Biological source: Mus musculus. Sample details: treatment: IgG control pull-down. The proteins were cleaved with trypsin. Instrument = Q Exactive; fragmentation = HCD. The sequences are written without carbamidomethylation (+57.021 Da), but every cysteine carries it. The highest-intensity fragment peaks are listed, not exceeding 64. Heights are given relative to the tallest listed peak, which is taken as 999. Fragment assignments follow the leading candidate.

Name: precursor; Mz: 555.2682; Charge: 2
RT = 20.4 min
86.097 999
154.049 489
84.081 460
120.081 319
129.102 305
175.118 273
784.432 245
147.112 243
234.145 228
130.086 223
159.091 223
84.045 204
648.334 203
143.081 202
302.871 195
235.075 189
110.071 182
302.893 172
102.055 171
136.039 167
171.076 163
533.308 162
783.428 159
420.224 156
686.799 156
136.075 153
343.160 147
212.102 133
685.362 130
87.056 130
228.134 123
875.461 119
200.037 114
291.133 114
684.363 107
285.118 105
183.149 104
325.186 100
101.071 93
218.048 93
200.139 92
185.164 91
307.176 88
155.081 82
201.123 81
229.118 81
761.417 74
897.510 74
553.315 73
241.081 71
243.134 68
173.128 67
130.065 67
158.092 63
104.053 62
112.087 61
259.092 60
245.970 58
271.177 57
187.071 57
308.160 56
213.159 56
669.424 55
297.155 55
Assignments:
- 84.081: imm. K-NH3
- 86.097: imm. L/I
- 87.056: imm. N
- 104.053: imm. M
- 129.102: y1-H2O
- 130.086: y1-NH3
- 147.112: y1
- 159.091: imm. W
- 171.076: b2-CH4SO
- 234.145: y2
- 235.075: b2
- 285.118: b3-CH4SO
- 343.160: NID internal
- 420.224: y3
- 533.308: y4
- 648.334: y5
- 761.417: y6
- 875.461: y7
Peptide matches:
#1 SM[Oxidation]NIDLWSK [99%]
Explained intensity: 42% | Bond coverage: 7 of 8 | Taxon: Mus musculus | Neutral mass: 1108.522 Da | Order not shown by the fragments: S1-M2